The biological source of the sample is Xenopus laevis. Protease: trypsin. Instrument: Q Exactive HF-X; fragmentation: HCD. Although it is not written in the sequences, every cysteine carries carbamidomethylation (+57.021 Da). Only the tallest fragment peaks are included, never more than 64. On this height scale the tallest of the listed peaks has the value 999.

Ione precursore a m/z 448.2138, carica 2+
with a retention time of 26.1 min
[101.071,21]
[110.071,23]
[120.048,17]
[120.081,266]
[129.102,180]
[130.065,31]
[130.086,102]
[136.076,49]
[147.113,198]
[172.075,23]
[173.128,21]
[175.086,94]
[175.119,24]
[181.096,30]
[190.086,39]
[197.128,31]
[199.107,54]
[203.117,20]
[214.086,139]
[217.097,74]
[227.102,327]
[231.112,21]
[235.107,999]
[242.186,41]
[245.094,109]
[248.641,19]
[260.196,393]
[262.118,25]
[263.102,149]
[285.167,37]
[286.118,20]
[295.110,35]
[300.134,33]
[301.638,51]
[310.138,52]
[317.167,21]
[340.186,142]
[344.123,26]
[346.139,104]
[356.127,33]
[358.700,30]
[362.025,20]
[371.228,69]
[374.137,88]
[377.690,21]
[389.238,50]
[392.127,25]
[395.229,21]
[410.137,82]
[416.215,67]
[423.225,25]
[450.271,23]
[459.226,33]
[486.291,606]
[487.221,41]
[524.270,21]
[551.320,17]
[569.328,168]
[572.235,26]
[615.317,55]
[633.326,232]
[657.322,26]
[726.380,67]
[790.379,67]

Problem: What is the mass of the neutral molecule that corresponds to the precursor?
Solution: It comes to 894.413 Da, via (m/z − 1.00728) × 2.

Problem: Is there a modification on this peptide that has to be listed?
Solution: Yes. Mods: oxidation on M3.

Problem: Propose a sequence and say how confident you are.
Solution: DFM[Oxidation]PEIK (firm)

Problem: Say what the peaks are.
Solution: F immonium = 120.081, y(1)-H2O = 129.102, y(1)-NH3 = 130.086, y(1) = 147.113, internal PE-CO = 199.107, internal PE = 227.102, a(2) = 235.107, y(2)-H2O = 242.186, b(2)-H2O = 245.094, y(2) = 260.196, b(2) = 263.102, y(5)-CH4SO^2 = 285.167, internal FM[Oxidation] = 295.110, y(5)^2 = 317.167, internal PEI = 340.186, b(3)-CH4SO = 346.139, internal M[Oxidation]PE-H2O = 356.127, y(3)-H2O = 371.228, internal M[Oxidation]PE = 374.137, y(3) = 389.238, b(3)-H2O = 392.127, b(3) = 410.137, precursor-CH4SO^2 = 416.215, y(4) = 486.291, internal M[Oxidation]PEI = 487.221, y(5)-CH4SO = 569.328, b(5)-CH4SO = 572.235, y(5)-H2O = 615.317, y(5) = 633.326

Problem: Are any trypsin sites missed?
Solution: It has none.